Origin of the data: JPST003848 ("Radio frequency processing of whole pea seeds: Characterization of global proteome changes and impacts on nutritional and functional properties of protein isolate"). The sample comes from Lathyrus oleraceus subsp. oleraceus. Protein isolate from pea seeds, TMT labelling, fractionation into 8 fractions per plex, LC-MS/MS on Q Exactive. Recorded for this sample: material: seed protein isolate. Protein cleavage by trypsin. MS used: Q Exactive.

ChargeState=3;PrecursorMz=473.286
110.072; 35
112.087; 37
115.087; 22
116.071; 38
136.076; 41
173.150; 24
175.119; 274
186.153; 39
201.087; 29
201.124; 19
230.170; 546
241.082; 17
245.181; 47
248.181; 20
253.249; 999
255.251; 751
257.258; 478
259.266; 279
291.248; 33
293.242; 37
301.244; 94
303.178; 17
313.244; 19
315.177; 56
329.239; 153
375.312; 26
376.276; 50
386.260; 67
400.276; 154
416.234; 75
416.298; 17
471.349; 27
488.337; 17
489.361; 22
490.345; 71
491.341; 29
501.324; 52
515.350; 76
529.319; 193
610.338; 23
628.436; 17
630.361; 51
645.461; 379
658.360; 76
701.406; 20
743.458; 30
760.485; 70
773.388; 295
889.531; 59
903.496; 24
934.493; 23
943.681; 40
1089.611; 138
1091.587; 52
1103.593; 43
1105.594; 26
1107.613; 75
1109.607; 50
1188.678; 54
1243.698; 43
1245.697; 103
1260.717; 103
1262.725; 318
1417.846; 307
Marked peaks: 230.17 -> whole tag, 645.46 -> y3, 1417.85 -> prec, 773.39 -> b5, 175.12 -> y1, 529.32 -> b3, 400.28 -> b2, 329.24 -> b1, 1089.61 -> y7, 301.24 -> a1, 515.35 -> y2-NH3, 658.36 -> b4, 760.49 -> y4, 889.53 -> y5, 501.32 -> a3, 112.09 -> imm(R-NH3), 743.46 -> y4-NH3, 628.44 -> y3-NH3
Peptide matches:
1. (tmt)-VAEEDLK(tmt)R (99%)
Modifications: a TMT 6/10/11-plex tag on the N-terminus and a TMT 6/10/11-plex tag on K7; Molecular formula: C56[13C]8H110N14[15N]2O19; Intensity explained: 40%; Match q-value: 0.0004; Order not shown by the fragments: L6-K7